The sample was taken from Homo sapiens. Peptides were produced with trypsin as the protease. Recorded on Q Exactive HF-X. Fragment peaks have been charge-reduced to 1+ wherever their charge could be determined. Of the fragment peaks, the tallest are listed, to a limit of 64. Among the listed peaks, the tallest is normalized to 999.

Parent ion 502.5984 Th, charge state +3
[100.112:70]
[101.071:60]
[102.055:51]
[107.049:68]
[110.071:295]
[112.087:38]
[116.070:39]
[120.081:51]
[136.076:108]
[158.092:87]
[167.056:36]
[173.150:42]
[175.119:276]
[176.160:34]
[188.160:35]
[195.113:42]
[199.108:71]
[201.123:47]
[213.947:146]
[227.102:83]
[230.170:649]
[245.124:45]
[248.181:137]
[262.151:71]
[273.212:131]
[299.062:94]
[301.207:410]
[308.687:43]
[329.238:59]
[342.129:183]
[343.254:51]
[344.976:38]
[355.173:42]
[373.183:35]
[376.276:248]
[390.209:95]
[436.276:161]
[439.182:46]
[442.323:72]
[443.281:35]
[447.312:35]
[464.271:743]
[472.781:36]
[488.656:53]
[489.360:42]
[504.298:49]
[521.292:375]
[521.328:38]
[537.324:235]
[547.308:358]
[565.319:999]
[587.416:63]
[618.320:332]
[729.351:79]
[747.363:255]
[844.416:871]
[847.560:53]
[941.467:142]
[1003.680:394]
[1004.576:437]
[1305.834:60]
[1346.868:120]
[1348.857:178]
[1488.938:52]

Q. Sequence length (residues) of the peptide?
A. Its length is 11 residues.

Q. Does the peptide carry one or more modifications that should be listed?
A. Yes, the peptide has a TMT 6/10/11-plex tag on the N-terminus.

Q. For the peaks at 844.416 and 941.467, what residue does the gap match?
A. The difference is 97.051, which corresponds to proline (P), residue mass 97.053.

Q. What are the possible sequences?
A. (+229.16)-AYTPPEDLQSR
Match confidence: confident

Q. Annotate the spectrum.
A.
imm Q: 101.071
imm E: 102.055
imm R-NH3: 112.087
imm Y: 136.076
y(1)-NH3: 158.092
y(1): 175.119
internal PP: 195.113
internal TP: 199.108
internal PE: 227.102
whole tag: 230.170
y(2)-NH3: 245.124
y(2): 262.151
a(1): 273.212
b(1): 301.207
internal PED: 342.129
y(3)-NH3: 373.183
y(3): 390.209
a(2): 436.276
internal PPED: 439.182
b(2): 464.271
a(3): 537.324
b(3)-H2O: 547.308
b(3): 565.319
y(5): 618.320
y(6)-H2O: 729.351
y(6): 747.363
y(7): 844.416
y(8): 941.467